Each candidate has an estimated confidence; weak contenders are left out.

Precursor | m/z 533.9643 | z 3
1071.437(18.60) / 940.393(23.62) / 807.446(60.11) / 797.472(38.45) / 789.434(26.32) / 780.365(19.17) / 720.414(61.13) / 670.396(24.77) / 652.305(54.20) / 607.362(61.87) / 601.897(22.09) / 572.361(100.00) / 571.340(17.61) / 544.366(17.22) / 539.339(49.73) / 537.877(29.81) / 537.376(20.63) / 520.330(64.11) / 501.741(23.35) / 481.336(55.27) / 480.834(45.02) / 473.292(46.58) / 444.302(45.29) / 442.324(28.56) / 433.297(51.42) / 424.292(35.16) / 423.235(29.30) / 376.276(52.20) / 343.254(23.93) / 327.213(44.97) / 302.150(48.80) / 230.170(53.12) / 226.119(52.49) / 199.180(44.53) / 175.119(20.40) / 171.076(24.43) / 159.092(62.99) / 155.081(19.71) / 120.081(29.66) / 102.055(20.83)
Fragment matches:
* 159.092 = imm. W
* 230.170 = whole tag
* 343.254 = b1+
* 376.276 = y1+
* 433.297 = y2+
* 442.324 = b2+
* 520.330 = y3+
* 607.362 = y4+
* 720.414 = b4+
* 789.434 = b5-H2O+
* 807.446 = b5+
Match: [TMT6plex]-LVYDSWSSGK[TMT6plex] (prob. 99%)
Modified residues: a TMT 6/10/11-plex tag on the N-terminus and a TMT 6/10/11-plex tag on K10
Intensity explained: 35%
Bonds covered: 8 of 9
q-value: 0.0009
Species: Felis catus
Precursor neutral mass: 1598.871 Da
Stretches of unproven order: Y3-D4

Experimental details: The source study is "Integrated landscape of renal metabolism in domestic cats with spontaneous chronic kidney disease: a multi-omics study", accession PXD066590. The sample originates from Felis catus. Cleavage enzyme: trypsin. Tandem mass spectra were obtained on Orbitrap Fusion Lumos.